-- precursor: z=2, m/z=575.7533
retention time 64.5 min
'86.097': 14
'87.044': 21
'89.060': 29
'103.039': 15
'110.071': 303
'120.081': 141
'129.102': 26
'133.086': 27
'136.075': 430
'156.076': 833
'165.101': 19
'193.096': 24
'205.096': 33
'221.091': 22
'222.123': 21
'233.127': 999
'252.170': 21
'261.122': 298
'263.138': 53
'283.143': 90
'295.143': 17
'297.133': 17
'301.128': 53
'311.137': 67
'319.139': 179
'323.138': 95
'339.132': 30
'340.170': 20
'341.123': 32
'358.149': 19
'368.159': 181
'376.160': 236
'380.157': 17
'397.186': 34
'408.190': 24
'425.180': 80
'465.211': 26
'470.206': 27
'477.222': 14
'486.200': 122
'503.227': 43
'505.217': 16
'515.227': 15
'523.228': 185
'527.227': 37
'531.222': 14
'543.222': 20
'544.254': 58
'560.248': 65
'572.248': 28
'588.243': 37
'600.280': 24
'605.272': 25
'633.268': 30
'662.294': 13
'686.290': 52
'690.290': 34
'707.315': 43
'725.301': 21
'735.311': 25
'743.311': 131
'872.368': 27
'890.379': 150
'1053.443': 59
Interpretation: PYFGYFGYH - 0.99
Chemical formula: C60H67N11O13
Precursor mass error: +0.1 ppm
Share of listed intensity explained: 80%
Cleavages seen: 8 of 8
Protein: Enamelin (ENAM, Q9NRM1)
Position in protein: 198-206
Species: Homo sapiens
Precursor neutral mass: 1149.492 Da
Residues the ladder does not order: none
Annotation:
110.071	imm. H
120.081	imm. F
136.075	imm. Y
156.076	y1
193.096	int GY-CO
205.096	int FG
221.091	int GY
233.127	a2
261.122	b2
283.143	int YF-CO
301.128	y2-H2O
311.137	int YF
319.139	y2
358.149	y3-H2O
368.159	int YFG
376.160	y3
408.190	b3
425.180	int GYFG
465.211	b4
505.217	y4-H2O
515.227	int FGYF
523.228	y4
527.227	y8++
531.222	int YFGY
686.290	y5
743.311	y6
890.379	y7
1053.443	y8

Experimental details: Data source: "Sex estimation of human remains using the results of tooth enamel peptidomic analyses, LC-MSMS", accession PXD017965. The origin of the sample is Homo sapiens. The sample: material: tooth enamel (archaeological remains). The peptides were measured without protease digestion. Measurements were performed with Q Exactive as the instrument.